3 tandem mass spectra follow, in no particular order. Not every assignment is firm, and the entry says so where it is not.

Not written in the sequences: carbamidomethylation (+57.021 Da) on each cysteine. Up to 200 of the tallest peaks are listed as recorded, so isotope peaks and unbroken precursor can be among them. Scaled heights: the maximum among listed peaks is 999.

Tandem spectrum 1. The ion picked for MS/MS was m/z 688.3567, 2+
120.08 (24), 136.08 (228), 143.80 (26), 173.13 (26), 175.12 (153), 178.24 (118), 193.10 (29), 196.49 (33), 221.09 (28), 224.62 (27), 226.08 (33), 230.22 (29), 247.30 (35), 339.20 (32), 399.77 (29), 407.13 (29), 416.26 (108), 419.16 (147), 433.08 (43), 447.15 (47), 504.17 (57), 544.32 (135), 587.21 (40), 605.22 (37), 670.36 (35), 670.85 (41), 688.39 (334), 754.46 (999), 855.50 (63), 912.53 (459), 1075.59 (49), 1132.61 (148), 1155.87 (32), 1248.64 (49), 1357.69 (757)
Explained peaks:
y1 175.12
y3 416.26
y4 544.32
y6 754.46
y7 855.50
y8 912.53
y9 1075.59
y10 1132.61
b2-H2O 226.08
b4-NH3 447.15
b5-NH3 504.17
b6-NH3 605.22
int PIQ 339.20
Imm-Y 136.08
Rank 1: QN[Deamidated]GYGTPIQIQR - 0.90
Error: +7.0 ppm | Intensity explained: 57%

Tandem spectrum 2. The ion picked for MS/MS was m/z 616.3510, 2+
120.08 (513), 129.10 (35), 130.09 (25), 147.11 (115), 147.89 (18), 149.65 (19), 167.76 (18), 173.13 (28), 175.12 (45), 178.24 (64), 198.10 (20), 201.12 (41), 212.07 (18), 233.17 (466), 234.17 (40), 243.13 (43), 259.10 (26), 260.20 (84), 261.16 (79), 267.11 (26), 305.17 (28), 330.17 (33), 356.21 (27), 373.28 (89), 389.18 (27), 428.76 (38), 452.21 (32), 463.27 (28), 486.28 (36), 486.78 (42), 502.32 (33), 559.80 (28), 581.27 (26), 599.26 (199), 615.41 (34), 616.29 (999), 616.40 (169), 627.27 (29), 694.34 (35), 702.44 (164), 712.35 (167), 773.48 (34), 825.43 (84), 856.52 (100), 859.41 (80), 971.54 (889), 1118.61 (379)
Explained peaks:
y1 147.11
y2 260.20
y3 373.28
y4 502.32
y6 702.44
y7 773.48
y8 856.52
y8++ 428.76
y9 971.54
y9++ 486.28
y10 1118.61
y10++ 559.80
b2 261.16
b8 859.41
y1-H2O 129.10
y1-NH3 130.09
b7-H2O 712.35
a2 233.17
int SL-CO 173.13
int SL 201.12
int LE 243.13
int SLE 330.17
Imm-F 120.08
a2 isotope 234.17
y9++ isotope 486.78
Rank 1: LFDT[Dehydrated]ASLELLK - 0.85
Error: +1.2 ppm | Intensity explained: 65% | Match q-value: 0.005

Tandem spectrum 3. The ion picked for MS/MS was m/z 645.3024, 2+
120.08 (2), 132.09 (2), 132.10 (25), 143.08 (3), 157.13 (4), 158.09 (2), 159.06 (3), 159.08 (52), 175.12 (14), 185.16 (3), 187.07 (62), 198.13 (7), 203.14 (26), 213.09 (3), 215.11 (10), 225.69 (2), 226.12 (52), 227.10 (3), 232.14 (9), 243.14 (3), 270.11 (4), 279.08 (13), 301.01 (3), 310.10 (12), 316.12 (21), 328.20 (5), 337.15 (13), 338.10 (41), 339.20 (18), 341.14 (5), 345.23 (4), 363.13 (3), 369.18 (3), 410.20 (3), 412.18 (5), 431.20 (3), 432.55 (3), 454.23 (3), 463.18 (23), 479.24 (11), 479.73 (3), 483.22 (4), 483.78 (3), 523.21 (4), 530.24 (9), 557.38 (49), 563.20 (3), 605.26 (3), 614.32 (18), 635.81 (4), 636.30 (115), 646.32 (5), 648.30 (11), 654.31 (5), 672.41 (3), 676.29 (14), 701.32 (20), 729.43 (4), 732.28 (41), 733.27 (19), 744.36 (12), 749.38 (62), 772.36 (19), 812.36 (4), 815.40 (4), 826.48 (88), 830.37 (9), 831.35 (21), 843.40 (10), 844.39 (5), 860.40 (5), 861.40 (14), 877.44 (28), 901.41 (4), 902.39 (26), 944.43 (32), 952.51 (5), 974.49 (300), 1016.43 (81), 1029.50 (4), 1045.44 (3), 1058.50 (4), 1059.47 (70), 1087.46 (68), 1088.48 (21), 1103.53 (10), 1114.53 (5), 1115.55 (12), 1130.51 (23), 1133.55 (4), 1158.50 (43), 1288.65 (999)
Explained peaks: no assignments
Rank 1: no confident match

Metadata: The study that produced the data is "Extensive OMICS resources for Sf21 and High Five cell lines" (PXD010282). Species listed for the study: Spodoptera frugiperda and Trichoplusia ni. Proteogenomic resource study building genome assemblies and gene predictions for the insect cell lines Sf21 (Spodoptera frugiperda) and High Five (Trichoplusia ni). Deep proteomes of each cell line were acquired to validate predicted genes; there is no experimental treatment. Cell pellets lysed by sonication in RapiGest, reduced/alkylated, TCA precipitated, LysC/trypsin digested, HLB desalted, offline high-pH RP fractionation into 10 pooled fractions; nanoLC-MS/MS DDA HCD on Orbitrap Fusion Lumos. For digestion, trypsin was used. Peaks come from MaxQuant's processed lists, in which most multiply charged fragments are given as 1+.